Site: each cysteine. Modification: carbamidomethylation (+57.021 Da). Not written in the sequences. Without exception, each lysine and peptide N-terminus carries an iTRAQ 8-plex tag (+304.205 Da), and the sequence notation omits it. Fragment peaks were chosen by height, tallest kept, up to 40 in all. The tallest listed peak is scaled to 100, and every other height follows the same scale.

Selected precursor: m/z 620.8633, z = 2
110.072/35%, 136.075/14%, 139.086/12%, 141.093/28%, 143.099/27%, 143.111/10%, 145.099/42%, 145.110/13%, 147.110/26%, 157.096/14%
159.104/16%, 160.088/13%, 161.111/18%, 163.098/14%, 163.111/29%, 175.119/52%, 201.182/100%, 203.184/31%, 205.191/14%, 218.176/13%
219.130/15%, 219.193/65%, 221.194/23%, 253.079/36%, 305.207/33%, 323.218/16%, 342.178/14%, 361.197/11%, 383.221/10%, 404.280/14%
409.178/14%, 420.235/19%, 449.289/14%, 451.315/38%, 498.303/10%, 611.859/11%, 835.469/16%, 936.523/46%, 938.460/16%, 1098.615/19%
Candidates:
- TYIVTPSR - 50%
Fragment matches: 136.075 [imm. Y], 175.119 [y(1)], 342.178 [y(3)-17], 611.859 [precursor-18(2+)], 835.469 [y(7)]

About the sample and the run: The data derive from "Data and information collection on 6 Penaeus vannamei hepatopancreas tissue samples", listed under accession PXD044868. organism=Penaeus vannamei. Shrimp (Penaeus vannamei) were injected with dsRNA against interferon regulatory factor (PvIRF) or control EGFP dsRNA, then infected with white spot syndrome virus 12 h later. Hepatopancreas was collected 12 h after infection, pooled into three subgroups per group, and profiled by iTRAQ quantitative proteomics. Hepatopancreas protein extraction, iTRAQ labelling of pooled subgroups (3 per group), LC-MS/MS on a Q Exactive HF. The sample: material: hepatopancreas; treatment: white spot syndrome virus infection; time: 12 h post infection. The protease used was trypsin. Measurements were performed with Q Exactive HF as the instrument.